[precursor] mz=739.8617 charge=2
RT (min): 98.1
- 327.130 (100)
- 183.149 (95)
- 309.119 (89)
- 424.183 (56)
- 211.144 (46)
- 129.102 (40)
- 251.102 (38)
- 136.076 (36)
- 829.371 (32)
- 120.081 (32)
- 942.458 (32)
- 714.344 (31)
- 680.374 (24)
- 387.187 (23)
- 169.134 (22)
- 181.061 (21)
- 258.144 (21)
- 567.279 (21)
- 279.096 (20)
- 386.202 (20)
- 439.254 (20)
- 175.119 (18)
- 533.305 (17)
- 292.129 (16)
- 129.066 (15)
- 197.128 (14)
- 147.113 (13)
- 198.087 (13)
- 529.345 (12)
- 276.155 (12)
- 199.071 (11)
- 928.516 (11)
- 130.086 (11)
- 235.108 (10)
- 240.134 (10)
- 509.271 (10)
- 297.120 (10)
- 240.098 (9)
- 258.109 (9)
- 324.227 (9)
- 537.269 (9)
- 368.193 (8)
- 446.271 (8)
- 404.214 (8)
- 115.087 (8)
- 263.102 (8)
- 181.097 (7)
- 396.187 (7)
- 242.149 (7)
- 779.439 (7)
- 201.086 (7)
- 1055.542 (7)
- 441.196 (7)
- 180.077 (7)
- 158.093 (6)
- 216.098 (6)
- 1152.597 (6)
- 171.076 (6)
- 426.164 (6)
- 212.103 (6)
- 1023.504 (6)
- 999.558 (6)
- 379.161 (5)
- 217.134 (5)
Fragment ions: 147.113: y1 +K; 276.155: y2 +E; 404.214: y3 +Q; 567.279: y4 +Y; 714.344: y5 +F; 829.371: y6 +D; 942.458: y7 +L; 1055.542: y8 +L; 1152.597: y9 +P; 199.071: b2 +(-17.03)-QS; 327.130: b3 +Q; 424.183: b4 +P; 537.269: b5 +L; 129.102: y1-H2O; 130.086: y1-NH3; 258.144: y2-H2O; 386.202: y3-H2O; 387.187: y3-NH3; 181.061: b2-H2O; 309.119: b3-H2O; 171.076: a2; 396.187: a4; 509.271: a5; 183.149: internal PL-CO; 198.087: internal SQ-H2O; 211.144: internal PL; 216.098: internal SQ; 235.108: internal DF-CO; 240.098: internal QE-H2O; 258.109: internal QE; 263.102: internal DF; 292.129: internal YQ; 324.227: internal PLL; 426.164: internal DFY; 439.254: internal PLLD; 120.081: imm(F); 136.076: imm(Y)
Proposed peptide: (-17.03)-QSQPLLDFYQEK
Certainty: 0.99
Also possible: nothing close
Modified residues: cyclisation to pyroglutamate on the N-terminus | Molecular formula: C68H99N15O22 | Precursor error: -0.0 ppm | Share of listed intensity explained: 74% | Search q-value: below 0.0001 | Protein's organism: Priestia megaterium | Neutral mass: 1477.709 Da

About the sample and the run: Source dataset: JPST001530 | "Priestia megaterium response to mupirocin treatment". The sample analysed here came from Priestia megaterium NBRC 15308 = ATCC 14581. The study examines the expression of two isoleucyl-tRNA synthetase genes (ileS1, constitutive; ileS2, stress-induced and conferring mupirocin resistance) in Priestia megaterium. Cells were grown under control conditions and with mupirocin, and their proteomes were analysed. Sample conditions: strain: NBRC 15308 (ATCC 14581). Protease for the digest: trypsin. MS used: Q Exactive.